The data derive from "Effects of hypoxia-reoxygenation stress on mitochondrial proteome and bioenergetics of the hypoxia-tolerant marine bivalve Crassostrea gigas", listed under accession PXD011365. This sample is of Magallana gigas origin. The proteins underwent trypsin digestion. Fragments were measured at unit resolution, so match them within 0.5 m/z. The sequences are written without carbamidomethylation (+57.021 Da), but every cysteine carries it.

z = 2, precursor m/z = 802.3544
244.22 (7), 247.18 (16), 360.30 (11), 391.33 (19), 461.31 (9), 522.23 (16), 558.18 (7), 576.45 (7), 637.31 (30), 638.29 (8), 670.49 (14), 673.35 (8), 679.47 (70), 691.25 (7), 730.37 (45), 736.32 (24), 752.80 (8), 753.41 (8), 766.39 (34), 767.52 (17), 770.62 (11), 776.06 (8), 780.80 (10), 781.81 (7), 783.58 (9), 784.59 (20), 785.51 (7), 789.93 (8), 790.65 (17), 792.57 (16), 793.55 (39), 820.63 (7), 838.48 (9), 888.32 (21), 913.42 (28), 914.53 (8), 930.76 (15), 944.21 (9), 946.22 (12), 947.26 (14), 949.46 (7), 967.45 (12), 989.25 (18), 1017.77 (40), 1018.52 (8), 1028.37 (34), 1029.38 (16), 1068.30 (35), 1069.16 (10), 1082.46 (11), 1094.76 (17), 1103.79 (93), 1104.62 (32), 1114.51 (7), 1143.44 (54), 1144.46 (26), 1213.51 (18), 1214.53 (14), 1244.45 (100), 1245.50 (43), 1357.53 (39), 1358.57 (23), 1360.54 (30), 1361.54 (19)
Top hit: VFITDDFEDMM(+15.99)PK - fairly high
Modified residues: oxidation on M11
Monoisotopic mass: 1602.6946 Da
Ion assignments: 1244.45 (y10) | 679.47 (y11(2+)) | 1143.44 (y9) | 1245.50 (y10 M+1) | 1357.53 (y11) | 793.55 (precursor-18(2+)) | 1028.37 (y8) | 766.39 (y6) | 1360.54 (b11) | 637.31 (y5) | 913.42 (y7) | 1144.46 (y9 M+1) | 1358.57 (y11 M+1) | 391.33 (y3) | 1361.54 (b11 M+1) | 1213.51 (b10) | 767.52 (y6 M+1) | 522.23 (y4) | 247.18 (b2) | 1029.38 (y8 M+1) | 1214.53 (b10 M+1) | 967.45 (b8) | 1082.46 (b9) | 360.30 (b3) | 838.48 (b7) | 461.31 (b4) | 638.29 (y5 M+1) | 673.35 (b6-18) | 914.53 (y7 M+1) | 752.80 (y12(2+)) | 244.22 (y2) | 691.25 (b6) | 558.18 (b5-18) | 576.45 (b5) | 949.46 (b8-18)